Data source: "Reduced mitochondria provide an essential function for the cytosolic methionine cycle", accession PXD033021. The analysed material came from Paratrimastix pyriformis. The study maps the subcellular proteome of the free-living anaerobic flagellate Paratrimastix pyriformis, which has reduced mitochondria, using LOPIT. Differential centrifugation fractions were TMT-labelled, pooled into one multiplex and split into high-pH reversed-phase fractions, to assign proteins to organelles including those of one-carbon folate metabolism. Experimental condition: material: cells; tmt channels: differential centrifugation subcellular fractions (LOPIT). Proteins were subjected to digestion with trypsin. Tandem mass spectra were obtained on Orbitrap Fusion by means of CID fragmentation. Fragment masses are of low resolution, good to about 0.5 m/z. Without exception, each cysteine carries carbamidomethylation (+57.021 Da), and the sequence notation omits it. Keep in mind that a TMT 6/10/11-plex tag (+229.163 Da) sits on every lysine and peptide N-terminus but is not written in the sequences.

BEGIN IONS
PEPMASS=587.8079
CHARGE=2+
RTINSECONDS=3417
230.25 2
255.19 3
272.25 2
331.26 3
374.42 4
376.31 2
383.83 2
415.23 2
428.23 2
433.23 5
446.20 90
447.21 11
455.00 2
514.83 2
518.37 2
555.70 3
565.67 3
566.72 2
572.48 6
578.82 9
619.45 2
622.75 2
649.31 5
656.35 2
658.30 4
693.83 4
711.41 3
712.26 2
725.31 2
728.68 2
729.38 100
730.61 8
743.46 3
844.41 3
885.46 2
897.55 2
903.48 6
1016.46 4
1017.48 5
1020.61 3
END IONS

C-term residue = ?
R, that is, arginine.

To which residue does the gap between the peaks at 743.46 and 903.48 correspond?
The two peaks differ by 160.02; this matches cysteine (C) with carbamidomethylation, residue mass 160.03.

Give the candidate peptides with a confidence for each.
TDPLSCPR
Posterior probability: 99%

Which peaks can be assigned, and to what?
255.19 -> y2-NH3; 272.25 -> y2; 331.26 -> b1; 415.23 -> y3-NH3; 428.23 -> b2-H2O; 446.20 -> b2; 447.21 -> b2 isotope; 578.82 -> parent-H2O++; 656.35 -> b4; 711.41 -> y6-H2O; 712.26 -> y6-H2O isotope; 729.38 -> y6; 743.46 -> b5; 844.41 -> y7; 885.46 -> b6-H2O; 903.48 -> b6

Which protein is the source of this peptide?
PSI domain-containing protein (PAPYR_6988, A0ABQ8UE38), residues 809 to 816.

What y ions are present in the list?
y2, y6 and y7.

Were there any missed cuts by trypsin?
No, none.

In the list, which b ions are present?
b1, b2, b4, b5 and b6.